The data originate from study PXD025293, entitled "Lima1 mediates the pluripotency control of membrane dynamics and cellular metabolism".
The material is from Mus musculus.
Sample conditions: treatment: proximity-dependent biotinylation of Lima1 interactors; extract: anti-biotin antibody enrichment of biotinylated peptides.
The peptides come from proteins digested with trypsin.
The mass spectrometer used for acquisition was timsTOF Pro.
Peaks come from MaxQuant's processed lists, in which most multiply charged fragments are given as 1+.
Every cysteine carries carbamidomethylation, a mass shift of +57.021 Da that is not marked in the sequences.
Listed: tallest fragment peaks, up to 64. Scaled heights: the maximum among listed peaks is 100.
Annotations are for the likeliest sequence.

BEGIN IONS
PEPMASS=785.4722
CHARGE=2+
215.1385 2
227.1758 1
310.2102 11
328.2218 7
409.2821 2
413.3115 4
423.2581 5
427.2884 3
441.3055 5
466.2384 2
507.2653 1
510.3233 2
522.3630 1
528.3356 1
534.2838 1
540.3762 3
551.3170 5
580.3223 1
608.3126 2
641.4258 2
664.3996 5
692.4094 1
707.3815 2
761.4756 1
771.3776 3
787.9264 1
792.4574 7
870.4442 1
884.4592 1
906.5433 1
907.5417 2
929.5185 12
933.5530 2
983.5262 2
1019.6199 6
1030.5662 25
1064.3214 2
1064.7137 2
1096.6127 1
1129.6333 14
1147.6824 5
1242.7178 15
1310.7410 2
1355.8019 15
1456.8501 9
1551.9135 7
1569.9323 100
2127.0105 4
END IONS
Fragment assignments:
ion	m/z
y3	423.2581
y4	551.3170
y5	664.3996
y6	792.4574
y7	929.5185
y8	1030.5662
y9	1129.6333
y10	1242.7178
y11	1355.8019
y12	1456.8501
b2	215.1385
b3	328.2218
b4	441.3055
b5	540.3762
b6	641.4258
b8	906.5433
b9	1019.6199
b10	1147.6824
b11	1310.7410
b3-H2O	310.2102
b5-H2O	522.3630
a4	413.3115
p	1569.9323
internal IL	227.1758
internal TILV	427.2884
internal VTHQ	466.2384
internal HQLQ	507.2653
Candidates: {"ITILVTHQLQYLK": "confident, 99%"}
Modifications: none
Calculated mass: 1568.9290 Da
Precursor mass error: +0.5 ppm
Explained intensity: 87%
Backbone bonds with an ion: 11 of 12
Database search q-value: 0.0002
Observed mass: 1568.930 Da
Order not fixed by the main ion series: L12-K13